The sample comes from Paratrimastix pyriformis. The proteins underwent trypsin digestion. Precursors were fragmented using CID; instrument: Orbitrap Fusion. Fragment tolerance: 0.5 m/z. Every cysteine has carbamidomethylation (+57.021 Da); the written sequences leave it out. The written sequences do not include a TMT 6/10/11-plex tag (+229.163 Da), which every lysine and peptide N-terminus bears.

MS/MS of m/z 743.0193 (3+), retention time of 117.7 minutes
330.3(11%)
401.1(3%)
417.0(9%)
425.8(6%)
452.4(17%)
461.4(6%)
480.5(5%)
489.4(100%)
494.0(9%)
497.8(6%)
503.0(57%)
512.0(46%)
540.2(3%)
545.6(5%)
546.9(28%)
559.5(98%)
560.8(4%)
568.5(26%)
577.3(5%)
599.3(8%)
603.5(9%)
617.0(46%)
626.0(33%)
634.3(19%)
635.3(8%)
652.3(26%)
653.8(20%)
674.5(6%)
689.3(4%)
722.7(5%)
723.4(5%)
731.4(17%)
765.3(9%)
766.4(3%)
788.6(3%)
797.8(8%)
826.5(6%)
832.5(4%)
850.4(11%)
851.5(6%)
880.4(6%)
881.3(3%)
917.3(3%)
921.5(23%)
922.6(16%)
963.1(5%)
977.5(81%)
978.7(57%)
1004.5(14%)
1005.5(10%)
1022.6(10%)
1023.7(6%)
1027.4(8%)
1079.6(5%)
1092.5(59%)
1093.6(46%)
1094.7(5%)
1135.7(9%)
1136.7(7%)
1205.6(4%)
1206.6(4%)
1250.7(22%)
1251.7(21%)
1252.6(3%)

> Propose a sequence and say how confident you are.
VCYPTATLDPDMGCLER - 99%

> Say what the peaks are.
577.3 y4+ | 634.3 y5+ | 765.3 y6+ | 880.4 y7+ | 977.5 y8+ | 489.4 y8++ | 1092.5 y9+ | 546.9 y9++ | 1205.6 y10+ | 603.5 y10++ | 653.8 y11++ | 689.3 y12++ | 652.3 b3+ | 850.4 b5+ | 921.5 b6+ | 1022.6 b7+ | 512.0 b7++ | 1135.7 b8+ | 568.5 b8++ | 1250.7 b9+ | 626.0 b9++ | 674.5 b10++ | 797.8 b12++ | 832.5 b5-H2O+ | 1004.5 b7-H2O+ | 559.5 b8-H2O++ | 617.0 b9-H2O++ | 635.3 y5+ isotope | 766.4 y6+ isotope | 851.5 b5+ isotope | 881.3 y7+ isotope | 922.6 b6+ isotope | 1005.5 b7-H2O+ isotope | 1023.7 b7+ isotope | 1093.6 y9+ isotope | 1136.7 b8+ isotope | 1206.6 y10+ isotope | 1251.7 b9+ isotope

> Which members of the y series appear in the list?
y4, y5, y6, y7, y8, y9, y10, y11 and y12.

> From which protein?
Aspartate aminotransferase (PAPYR_10342, A0ABQ8U9X9), residues 150 to 166.